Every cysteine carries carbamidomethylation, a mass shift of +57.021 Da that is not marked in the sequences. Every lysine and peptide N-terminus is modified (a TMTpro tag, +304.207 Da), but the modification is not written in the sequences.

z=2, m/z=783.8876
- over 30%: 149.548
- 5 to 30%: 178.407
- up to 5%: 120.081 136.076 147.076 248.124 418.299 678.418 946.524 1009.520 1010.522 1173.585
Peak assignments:
| m/z | ion |
|---|---|
| 120.081 | Imm-F |
| 136.076 | Imm-Y |
| 147.076 | y1 |
| 248.124 | y2 |
| 418.299 | b1 |
| 678.418 | b3 |
| 1009.520 | b6 |
| 1010.522 | b6 M+1 |
Best match: LLM[Oxidation]SEDYFTQ, probability 90%
PTMs: oxidation on M3 | Chemical formula: C64[13C]7H108N12[15N]2O23S | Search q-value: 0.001 | Neutral mass: 1565.761 Da | Residues the ladder does not order: L2-M3, S4-D6, Y7-F8

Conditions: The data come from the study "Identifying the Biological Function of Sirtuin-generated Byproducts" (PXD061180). Species sampled: Homo sapiens. Experimental condition: strain: HCT116; material: cell lysate; extract: soluble fraction after 48-58 °C heat gradient; multiplexed treatments: water control, O-acetyl-ADP-ribose, ADP-ribose, nicotinamide, NAD, AMP (1 mM each). Proteins were digested with trypsin. Run on Orbitrap Fusion Lumos, fragmented with HCD.